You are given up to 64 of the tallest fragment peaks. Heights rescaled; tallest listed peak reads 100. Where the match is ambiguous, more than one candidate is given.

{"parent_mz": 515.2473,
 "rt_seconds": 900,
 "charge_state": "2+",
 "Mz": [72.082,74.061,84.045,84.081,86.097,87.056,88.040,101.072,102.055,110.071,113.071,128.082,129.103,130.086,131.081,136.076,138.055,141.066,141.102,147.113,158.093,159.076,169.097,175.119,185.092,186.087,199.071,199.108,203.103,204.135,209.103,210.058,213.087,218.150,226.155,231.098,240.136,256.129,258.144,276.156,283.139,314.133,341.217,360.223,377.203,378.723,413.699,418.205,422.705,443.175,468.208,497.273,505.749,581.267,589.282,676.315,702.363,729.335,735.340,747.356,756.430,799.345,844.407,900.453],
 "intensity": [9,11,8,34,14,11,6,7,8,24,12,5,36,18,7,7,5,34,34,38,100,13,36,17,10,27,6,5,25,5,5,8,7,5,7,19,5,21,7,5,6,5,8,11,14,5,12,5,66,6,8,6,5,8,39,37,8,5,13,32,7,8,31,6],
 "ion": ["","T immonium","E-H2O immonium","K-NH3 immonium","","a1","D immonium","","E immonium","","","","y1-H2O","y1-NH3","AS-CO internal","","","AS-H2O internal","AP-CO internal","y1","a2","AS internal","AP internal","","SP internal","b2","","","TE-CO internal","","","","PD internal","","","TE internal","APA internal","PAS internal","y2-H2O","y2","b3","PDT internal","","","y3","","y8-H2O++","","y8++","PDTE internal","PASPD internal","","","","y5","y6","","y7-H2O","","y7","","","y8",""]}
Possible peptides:
1) NAPASPDTEK (0.99)
PTMs: none | Formula: C42H68N12O18 | Precursor mass error: +2.5 ppm | Bond coverage: 7 of 9 | Protein match: J domain-containing protein (dnj-29, Q9U1V9) | Species: Caenorhabditis elegans | Measured neutral mass: 1028.480 Da

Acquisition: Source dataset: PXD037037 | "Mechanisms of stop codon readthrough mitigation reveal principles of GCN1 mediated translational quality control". The study covers Caenorhabditis elegans and Homo sapiens. Protein cleavage by trypsin. Note that the data were acquired on Q Exactive HF with HCD fragmentation.